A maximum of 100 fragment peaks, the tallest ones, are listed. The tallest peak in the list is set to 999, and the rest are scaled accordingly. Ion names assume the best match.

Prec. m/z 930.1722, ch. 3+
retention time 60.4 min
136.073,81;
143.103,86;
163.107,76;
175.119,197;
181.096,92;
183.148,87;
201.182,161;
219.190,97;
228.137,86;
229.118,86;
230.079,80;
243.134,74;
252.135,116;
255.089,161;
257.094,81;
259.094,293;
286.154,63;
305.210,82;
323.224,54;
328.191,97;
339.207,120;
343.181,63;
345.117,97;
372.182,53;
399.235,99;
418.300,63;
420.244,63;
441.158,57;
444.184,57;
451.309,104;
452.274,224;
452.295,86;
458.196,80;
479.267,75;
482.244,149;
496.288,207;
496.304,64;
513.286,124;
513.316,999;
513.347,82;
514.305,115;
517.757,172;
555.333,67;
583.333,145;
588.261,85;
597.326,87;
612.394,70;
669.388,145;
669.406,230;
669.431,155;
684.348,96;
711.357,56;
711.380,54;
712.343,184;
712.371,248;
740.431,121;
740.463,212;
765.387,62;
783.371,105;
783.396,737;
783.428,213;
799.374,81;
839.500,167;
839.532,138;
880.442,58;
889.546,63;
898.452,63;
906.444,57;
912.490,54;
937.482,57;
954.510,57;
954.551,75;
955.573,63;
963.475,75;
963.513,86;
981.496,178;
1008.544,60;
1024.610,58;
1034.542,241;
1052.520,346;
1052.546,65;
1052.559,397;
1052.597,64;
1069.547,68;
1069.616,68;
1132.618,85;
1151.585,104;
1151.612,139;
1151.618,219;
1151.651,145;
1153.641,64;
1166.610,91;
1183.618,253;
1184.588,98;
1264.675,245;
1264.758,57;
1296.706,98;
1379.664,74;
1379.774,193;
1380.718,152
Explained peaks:
175.119  y(1)
513.316  y(4)
612.394  y(5)
669.406  y(6)
740.431  y(7)
839.500  y(8)
954.551  y(9)
1069.547  y(10)
1183.618  y(11)
1296.706  y(12)
452.274  b(1)
712.371  b(3)
783.396  b(4)
880.442  b(5)
981.496  b(6)
1052.546  b(7)
1151.612  b(8)
1264.675  b(9)
286.154  y(2)-NH3
399.235  y(3)-NH3
496.288  y(4)-NH3
765.387  b(4)-H2O
963.475  b(6)-H2O
1034.542  b(7)-H2O
555.333  a(2)
228.137  internal VAG
597.326  internal PTAVID
First choice: [+304.2054]-FMEAPTAVIDILNDDVAGVPLQR (confident)
Modified residues: an iTRAQ 8-plex tag on the N-terminus
Chemical formula: C117[13C]7H202N31[15N]O38S
Calculated monoisotopic mass: 2787.4784 Da
Bond coverage: 18 of 22
Stretches of unproven order: M2-E3, D10-I11, P20-Q22

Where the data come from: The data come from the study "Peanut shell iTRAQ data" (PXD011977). In terms of species, the sample is from Arachis hypogaea. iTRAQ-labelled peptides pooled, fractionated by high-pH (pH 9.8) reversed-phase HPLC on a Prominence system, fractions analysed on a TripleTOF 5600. Experimental condition: run type: fraction series; material: shell; extract: high-pH reversed-phase peptide fraction; itraq channels: mixed treatment conditions. Enzymatic digestion was performed using trypsin. Run on TripleTOF 5600.